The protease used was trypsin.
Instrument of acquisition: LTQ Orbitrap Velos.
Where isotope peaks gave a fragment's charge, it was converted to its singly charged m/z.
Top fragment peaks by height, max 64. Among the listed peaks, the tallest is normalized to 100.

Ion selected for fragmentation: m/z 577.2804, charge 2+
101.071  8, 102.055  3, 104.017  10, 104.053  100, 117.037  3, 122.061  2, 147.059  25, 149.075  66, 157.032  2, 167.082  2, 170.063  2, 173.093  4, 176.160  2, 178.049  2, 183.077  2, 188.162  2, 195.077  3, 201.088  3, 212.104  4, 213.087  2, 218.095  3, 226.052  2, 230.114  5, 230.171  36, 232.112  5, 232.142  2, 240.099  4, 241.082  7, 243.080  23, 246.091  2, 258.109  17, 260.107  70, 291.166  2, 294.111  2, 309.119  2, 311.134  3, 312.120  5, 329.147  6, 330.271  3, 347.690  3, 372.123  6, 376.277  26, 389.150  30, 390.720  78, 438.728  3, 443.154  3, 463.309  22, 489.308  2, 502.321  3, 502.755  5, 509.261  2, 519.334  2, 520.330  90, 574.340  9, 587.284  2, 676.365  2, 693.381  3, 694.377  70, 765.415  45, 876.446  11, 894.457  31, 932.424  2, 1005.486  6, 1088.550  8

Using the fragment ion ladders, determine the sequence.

Neutral precursor mass: 1152.546 Da, from m/z 577.2804 at charge 2+.

Stepping through the y ions from the C-terminus, beginning from water plus a proton (19.018):
y1 376.277: +357.259 = K(+229.16)
y2 463.309: +87.032 = S
y3 520.330: +57.021 = G
y4 694.377: +174.047 = C(+71.04)
y5 765.415: +71.038 = A
y6 894.457: +129.042 = E
Beyond the last y ion, up to the whole peptide (MH+): 259.10 = a gap, perhaps M + Q

b series (read from the N-terminus; start 1.007, a proton):
b2 260.107: +259.100 = a gap, perhaps M + Q
b3 389.150: +129.043 = E

The steps fix (259.100 Da)EAC[Propionamide]GSK[TMT6plex], where a mass stands for residues that they leave open.

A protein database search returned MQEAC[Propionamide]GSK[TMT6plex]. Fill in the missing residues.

MQ accounts for the 259.100 gap (calc. 259.099).
Its calculated mass is 1152.547 Da, and the precursor gives 1152.546.

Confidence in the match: 99%
Identified fragments: 376.277: y1, 463.309: y2, 520.330: y3, 694.377: y4, 347.690: y4²⁺, 765.415: y5, 894.457: y6, 260.107: b2, 389.150: b3, 502.321: y3-H2O, 676.365: y4-H2O, 876.446: y6-H2O, 438.728: y6-H2O²⁺, 1005.486: y7-NH3, 502.755: y7-H2O²⁺, 243.080: b2-NH3, 372.123: b3-NH3, 232.112: a2, 173.093: int EA-CO, 183.077: int EA-H2O, 201.088: int EA, 218.095: int AC[Propionamide]-CO, 230.114: int QE-CO, 240.099: int QE-H2O, 246.091: int AC[Propionamide], 258.109: int QE, 311.134: int QEA-H2O, 329.147: int QEA, 101.071: imm. Q, 102.055: imm. E, 104.053: imm. M, 230.171: whole tag